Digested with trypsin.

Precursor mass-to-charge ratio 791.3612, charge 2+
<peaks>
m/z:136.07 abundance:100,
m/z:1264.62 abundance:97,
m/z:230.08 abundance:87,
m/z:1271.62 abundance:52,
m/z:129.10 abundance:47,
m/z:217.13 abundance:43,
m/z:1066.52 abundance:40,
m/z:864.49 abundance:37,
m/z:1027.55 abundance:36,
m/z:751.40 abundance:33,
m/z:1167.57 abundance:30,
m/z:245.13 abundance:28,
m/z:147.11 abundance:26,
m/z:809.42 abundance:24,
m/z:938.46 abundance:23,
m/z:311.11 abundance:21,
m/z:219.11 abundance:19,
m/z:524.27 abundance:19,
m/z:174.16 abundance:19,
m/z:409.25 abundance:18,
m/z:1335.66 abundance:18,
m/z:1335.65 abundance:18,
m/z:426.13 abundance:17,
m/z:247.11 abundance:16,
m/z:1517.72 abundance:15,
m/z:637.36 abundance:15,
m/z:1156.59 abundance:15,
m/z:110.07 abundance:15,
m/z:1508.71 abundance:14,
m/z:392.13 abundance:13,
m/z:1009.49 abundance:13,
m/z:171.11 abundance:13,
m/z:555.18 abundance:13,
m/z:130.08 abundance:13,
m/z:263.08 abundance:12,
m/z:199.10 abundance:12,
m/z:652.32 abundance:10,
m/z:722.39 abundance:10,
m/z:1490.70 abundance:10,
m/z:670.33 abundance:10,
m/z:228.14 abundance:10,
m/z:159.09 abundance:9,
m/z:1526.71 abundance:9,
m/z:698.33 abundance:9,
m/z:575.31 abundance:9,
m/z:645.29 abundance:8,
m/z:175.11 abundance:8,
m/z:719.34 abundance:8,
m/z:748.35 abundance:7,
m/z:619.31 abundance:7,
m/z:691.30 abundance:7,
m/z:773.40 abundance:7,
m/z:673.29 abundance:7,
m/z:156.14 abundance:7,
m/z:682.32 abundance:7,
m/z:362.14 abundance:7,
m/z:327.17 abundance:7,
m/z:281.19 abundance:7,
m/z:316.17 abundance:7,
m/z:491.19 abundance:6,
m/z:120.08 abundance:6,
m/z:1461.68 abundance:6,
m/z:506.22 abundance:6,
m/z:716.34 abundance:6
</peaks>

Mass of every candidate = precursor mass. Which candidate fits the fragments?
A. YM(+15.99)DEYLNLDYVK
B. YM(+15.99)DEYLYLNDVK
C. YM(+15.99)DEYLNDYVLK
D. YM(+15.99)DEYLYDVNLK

Selected: A, YM(+15.99)DEYLNLDYVK.

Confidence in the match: very strong
Explained peaks: 136.07 (Y immonium), 1271.62 (y10), 129.10 (y1-H2O), 864.49 (y7), 1027.55 (y8), 751.40 (y6), 311.11 (b2), 524.27 (y4), 409.25 (y3), 426.13 (b3), 247.11 (b2-CH4SO), 637.36 (y5), 1156.59 (y9), 555.18 (b4), 362.14 (b3-CH4SO), 506.22 (int. NLDY)